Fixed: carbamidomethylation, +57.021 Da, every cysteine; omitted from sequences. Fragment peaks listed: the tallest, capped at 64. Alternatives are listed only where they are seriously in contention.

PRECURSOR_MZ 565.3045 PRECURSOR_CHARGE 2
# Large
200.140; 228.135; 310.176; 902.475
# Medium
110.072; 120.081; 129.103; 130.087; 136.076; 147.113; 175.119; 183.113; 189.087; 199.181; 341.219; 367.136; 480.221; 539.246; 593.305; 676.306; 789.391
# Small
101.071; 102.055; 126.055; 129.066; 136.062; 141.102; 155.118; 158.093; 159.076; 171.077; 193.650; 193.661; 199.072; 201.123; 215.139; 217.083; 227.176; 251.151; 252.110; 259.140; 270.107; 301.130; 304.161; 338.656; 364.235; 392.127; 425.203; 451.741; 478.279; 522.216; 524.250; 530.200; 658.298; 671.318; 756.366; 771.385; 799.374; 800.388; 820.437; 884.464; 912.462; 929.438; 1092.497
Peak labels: 147.113 = y1, 310.176 = y2, 425.203 = y3, 539.246 = y4, 676.306 = y5, 338.656 = y5^2+, 789.391 = y6, 902.475 = y7, 451.741 = y7^2+, 228.135 = b2, 341.219 = b3, 820.437 = b7, 129.103 = y1-H2O, 130.087 = y1-NH3, 522.216 = y4-NH3, 200.140 = a2, 199.181 = internal-IL-CO, 227.176 = internal-IL, 251.151 = internal-IH, 252.110 = internal-HN, 364.235 = internal-LIH, 367.136 = internal-HNN(+0.98), 478.279 = internal-LIHN, 480.221 = internal-IHNN(+0.98), 530.200 = internal-HNN(+0.98)Y, 110.072 = Imm-H, 136.076 = Imm-Y
Sequences that fit:
1. NILIHNN(+0.98)YK (0.95)
PTMs: deamidation on N7
Share of listed intensity explained: 68%
Backbone bonds with an ion: 7 of 8

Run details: Sample species: Homo sapiens. The sample: material: saliva; clinical group: healthy; fraction: 3. Digestion was done with trypsin. Fragmentation technique: HCD.